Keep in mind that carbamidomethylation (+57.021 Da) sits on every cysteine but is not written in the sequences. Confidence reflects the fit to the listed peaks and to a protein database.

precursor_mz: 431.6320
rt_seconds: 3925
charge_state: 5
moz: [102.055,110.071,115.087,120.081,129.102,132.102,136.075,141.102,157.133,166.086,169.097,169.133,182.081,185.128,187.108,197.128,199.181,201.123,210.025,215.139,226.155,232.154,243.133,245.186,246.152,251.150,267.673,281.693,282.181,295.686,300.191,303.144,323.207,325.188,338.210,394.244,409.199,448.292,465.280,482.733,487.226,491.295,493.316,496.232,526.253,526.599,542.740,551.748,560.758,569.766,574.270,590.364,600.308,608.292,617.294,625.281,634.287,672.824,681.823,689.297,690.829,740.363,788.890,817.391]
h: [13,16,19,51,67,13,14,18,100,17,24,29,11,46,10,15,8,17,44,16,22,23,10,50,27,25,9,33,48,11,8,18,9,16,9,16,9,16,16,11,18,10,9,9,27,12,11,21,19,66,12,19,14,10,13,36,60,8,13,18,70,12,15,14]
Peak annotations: 166.086 = y1+ +F | 303.144 = y2+ +H | 574.270 = y4+ +RD | 689.297 = y5+ +D | 817.391 = y6+ +K | 409.199 = y6++ | 482.733 = y7++ +F | 526.253 = y8++ +S | 569.766 = y9++ +S | 634.287 = y10++ +E | 690.829 = y11++ +L | 740.363 = y12++ +V | 788.890 = y13++ +P | 185.128 = b2+ +LA | 282.181 = b3+ +P | 338.210 = b7++ | 560.758 = y9-H2O++ | 625.281 = y10-H2O++ | 681.823 = y11-H2O++ | 197.128 = b4-NH3++ | 157.133 = a2+ | 141.102 = internal AP-CO | 169.097 = internal AP | 215.139 = internal LE-CO | 226.155 = internal PK | 243.133 = internal LE | 323.207 = internal PKP | 394.244 = internal APKP | 491.295 = internal PKPAP | 590.364 = internal PKPAPV | 102.055 = Imm-E | 110.071 = Imm-H | 120.081 = Imm-F
Likeliest peptide: LAPKPAPVLESSFKDRDHF - confident, 99%
Formula: C99H152N26O28; Error: -1.5 ppm; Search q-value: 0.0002; Protein match: AP-3 complex subunit beta-2 (AP3B2, Q13367); Location: 604-622; Protein's organism: Homo sapiens; Measured neutral mass: 2153.124 Da; Order not shown by the fragments: L1-A2, K4-A6, R16-D17

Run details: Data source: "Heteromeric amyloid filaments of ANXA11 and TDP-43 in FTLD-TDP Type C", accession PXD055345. Sample origin: Homo sapiens. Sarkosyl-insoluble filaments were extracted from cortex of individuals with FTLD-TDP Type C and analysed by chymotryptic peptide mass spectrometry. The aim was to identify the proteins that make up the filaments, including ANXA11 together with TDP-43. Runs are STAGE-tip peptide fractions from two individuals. Sample details: material: prefrontal cortex, sarkosyl-insoluble filament extract; clinical group: FTLD-TDP type C; extract: sarkosyl-insoluble, chymotrypsin digest; fraction: 4. Protease for the digest: chymotrypsin. Precursors were fragmented using HCD; instrument: Q Exactive Plus.